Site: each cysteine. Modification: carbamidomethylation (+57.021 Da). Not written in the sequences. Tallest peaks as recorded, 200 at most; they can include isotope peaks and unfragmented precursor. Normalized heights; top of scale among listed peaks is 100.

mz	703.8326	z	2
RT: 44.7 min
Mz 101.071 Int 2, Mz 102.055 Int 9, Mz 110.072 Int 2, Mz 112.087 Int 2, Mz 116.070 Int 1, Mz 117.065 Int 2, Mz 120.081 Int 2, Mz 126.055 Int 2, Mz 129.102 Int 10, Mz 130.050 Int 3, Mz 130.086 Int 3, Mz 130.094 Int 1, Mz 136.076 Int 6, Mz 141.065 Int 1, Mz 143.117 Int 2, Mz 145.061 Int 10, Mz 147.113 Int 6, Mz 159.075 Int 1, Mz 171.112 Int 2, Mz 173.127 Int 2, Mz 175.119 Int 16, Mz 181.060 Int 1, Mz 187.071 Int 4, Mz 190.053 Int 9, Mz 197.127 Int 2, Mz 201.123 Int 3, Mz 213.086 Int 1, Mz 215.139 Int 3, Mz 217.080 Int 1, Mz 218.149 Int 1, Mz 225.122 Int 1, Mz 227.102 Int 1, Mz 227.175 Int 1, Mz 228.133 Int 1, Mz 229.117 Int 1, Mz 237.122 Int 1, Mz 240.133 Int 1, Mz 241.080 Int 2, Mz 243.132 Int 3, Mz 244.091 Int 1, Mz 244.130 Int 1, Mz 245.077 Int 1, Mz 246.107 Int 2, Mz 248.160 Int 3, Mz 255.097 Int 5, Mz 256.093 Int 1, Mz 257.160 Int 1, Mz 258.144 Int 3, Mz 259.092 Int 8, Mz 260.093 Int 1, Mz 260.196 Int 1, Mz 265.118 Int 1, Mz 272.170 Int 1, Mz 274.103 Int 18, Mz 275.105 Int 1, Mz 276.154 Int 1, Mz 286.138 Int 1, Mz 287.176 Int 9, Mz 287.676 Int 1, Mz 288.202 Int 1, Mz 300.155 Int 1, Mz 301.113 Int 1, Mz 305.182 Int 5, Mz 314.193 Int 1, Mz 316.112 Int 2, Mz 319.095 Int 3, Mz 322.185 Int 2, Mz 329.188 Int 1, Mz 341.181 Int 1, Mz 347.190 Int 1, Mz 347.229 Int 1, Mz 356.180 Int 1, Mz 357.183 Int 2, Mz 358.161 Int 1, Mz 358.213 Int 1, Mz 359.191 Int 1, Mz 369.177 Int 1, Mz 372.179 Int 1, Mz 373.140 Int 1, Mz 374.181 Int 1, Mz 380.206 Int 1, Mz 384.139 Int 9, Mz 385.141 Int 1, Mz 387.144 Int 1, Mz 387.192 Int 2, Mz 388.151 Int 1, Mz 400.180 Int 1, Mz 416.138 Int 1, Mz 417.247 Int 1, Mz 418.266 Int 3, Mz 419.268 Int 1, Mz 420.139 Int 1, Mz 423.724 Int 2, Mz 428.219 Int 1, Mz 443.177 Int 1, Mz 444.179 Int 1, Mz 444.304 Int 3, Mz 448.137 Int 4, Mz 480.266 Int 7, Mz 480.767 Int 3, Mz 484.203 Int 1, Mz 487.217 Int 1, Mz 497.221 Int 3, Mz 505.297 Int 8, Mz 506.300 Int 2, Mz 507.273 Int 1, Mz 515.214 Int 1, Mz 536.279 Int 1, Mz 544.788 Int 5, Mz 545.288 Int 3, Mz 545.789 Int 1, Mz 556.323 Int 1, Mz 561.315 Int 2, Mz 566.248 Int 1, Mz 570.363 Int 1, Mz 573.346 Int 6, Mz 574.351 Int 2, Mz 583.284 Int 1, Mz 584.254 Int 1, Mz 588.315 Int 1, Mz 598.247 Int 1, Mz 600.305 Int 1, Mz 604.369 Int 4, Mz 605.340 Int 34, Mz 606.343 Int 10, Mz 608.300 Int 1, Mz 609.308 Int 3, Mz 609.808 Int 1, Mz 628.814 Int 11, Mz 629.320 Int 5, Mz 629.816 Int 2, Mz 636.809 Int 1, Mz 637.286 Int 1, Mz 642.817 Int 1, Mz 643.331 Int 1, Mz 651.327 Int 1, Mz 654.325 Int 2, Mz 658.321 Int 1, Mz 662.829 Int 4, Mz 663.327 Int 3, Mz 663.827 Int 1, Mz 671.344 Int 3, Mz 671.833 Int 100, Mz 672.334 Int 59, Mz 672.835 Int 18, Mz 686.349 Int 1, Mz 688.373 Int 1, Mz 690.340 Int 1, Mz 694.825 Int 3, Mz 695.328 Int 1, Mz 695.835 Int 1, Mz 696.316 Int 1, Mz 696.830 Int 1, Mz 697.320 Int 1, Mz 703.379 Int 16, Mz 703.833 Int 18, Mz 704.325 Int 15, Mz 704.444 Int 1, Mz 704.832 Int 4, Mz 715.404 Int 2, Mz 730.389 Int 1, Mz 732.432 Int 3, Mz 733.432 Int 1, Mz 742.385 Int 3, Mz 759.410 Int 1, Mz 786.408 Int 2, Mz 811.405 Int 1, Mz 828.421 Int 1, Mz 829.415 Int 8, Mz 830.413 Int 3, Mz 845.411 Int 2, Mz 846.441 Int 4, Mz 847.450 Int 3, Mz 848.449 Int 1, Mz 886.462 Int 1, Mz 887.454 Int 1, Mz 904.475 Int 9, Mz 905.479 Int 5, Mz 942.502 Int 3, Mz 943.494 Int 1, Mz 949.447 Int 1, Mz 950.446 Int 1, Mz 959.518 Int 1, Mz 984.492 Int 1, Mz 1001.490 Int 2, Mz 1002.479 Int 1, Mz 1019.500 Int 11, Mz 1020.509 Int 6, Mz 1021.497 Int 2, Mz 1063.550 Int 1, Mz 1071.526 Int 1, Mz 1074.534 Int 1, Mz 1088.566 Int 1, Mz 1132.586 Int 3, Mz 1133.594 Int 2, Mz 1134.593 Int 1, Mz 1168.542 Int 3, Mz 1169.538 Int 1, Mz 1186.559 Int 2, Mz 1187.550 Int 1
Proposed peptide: [+42.0106]-M[+15.9949]EELSADEIRR [99%]
PTMs: acetylation on the N-terminus and oxidation on M1 | Chemical formula: C56H95N17O23S | Mass error: -0.1 ppm | Explained intensity: 46% | Cleavages seen: 9 of 10 | Observed mass: 1405.651 Da | Order not fixed by the main ion series: I9-R10
Ions assigned: 102.06 (Imm-E), 112.09 (Imm-R-NH3), 175.12 (y1), 190.05 (b1), 255.10 (b2-CH4SO), 314.19 (y2-NH3), 319.10 (b2), 380.21 (y6^2+), 384.14 (b3-CH4SO), 385.14 (b3-CH4SO 13C), 420.14 (a3), 423.72 (y7^2+), 444.30 (y3), 448.14 (b3), 480.27 (y8^2+), 480.77 (y8^2+ 13C), 497.22 (b4-CH4SO), 536.28 (y9-NH3^2+), 544.79 (y9^2+), 545.29 (y9^2+ 13C), 545.79 (y9^2+ 13C2), 556.32 (y4-NH3), 573.35 (y4), 574.35 (y4 13C), 584.25 (b5-CH4SO), 600.31 (y10-H2O^2+), 609.31 (y10^2+), 609.81 (y10^2+ 13C), 671.34 (y5-NH3), 671.83 (p-CH4SO^2+), 672.33 (p-CH4SO^2+ 13C), 672.84 (p-CH4SO^2+ 13C2), 688.37 (y5), 694.83 (p-H2O^2+), 695.33 (p-H2O^2+ 13C), 695.84 (p-H2O^2+ 13C2), 703.83 (p^2+), 742.39 (y6-NH3), 759.41 (y6), 829.42 (y7-NH3), 830.41 (y7-NH3 13C), 846.44 (y7), 847.45 (y7 13C), 848.45 (y7 13C2), 942.50 (y8-NH3), 959.52 (y8), 1088.57 (y9), 1168.54 (b10-CH4SO), 1169.54 (b10-CH4SO 13C)

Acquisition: The sample material stems from Homo sapiens. The sample: strain: VCaP; material: prostate cancer cell line. Protein digestion was performed with trypsin. Acquired on Q Exactive Plus with HCD.